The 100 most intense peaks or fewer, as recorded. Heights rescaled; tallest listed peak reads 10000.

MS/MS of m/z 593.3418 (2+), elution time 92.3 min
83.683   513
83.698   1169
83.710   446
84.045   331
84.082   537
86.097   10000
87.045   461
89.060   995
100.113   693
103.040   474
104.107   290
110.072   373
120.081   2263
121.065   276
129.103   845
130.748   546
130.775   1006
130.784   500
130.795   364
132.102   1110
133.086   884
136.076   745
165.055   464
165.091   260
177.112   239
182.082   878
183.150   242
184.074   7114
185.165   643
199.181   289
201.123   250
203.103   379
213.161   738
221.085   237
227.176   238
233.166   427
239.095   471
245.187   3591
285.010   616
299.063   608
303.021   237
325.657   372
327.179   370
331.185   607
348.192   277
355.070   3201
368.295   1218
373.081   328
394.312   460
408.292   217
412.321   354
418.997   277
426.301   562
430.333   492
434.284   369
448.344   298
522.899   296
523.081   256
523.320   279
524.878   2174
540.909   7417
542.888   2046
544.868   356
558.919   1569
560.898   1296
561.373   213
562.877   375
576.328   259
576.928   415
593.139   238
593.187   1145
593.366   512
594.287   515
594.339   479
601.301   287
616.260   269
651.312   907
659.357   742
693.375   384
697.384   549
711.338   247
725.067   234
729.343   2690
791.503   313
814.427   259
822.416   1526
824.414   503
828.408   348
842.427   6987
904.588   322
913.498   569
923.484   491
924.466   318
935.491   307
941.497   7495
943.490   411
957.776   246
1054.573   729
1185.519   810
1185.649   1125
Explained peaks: y1+ = 132.10, y2+ = 245.19, b5+ = 616.26, b6+ = 729.34, b7+ = 842.43, b8+ = 941.50, b9+ = 1054.57, y2-H2O+ = 227.18, b6-H2O+ = 711.34, b7-H2O+ = 824.41, b8-H2O+ = 923.48, b8-NH3+ = 924.47, a8+ = 913.50, Imm-E-H2O = 84.05, Imm-K-NH3 = 84.08, Imm-L/I = 86.10
First choice: KEQDDLLVLL
Match probability: 99%
Molecular formula: C53H92N12O18 | Precursor error: +3.2 ppm | Explained intensity: 36% | Bonds covered: 5 of 9 | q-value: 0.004 | Organism: Homo sapiens | Observed mass: 1184.669 Da

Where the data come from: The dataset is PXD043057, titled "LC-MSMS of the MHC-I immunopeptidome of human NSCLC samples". Organism(s): Homo sapiens. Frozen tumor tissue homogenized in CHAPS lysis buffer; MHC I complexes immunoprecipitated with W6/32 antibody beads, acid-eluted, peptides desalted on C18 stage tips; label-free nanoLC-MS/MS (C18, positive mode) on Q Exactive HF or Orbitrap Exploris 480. No enzymatic digestion preceded the measurement of these peptides.